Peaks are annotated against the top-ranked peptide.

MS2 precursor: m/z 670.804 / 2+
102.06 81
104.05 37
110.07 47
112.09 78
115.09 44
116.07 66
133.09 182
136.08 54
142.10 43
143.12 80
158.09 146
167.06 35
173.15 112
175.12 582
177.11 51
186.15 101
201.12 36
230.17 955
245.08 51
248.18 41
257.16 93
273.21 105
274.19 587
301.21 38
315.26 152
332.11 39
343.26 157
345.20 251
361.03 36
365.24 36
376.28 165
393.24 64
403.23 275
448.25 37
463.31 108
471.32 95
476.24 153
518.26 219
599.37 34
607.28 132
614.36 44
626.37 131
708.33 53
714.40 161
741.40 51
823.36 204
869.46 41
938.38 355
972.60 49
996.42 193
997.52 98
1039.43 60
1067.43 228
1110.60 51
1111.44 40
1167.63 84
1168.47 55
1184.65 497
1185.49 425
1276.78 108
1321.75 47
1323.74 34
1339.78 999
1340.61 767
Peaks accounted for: 175.12 y1 +R | 274.19 y2 +V | 403.23 y3 +E | 518.26 y4 +D | 996.42 y8 | 345.20 b1 +(+229.16)-D | 476.24 b2 +M | 607.28 b3 +M | 708.33 b4 +T | 823.36 b5 +D | 938.38 b6 +D | 1067.43 b7 +E | 158.09 y1-17 | 257.16 y2-17 | 448.25 a2 | 1039.43 a7 | 1340.61 precursor | 332.11 internal-TDD | 102.06 immonium E | 104.05 immonium M | 112.09 immonium R-17 | 230.17 cleaved tag
What it could be:
  (+229.16)-DMMTDDEVR - very high, 99%
PTMs: a TMT 6/10/11-plex tag on the N-terminus; Theoretical neutral mass: 1339.5951 Da; Share of listed intensity explained: 53%; Bonds covered: 8 of 8; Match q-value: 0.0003; Measured neutral mass: 1339.593 Da; Termini: one end was not made by the enzyme; Order taken from the database: none

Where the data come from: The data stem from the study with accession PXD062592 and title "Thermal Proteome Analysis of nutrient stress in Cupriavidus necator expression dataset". The sample material stems from Cupriavidus necator H16. Experimental condition: strain: H16; material: cells. The sample was digested using trypsin. Note that the instrument was Q Exactive. Peaks come from MaxQuant's processed lists, in which most multiply charged fragments are given as 1+.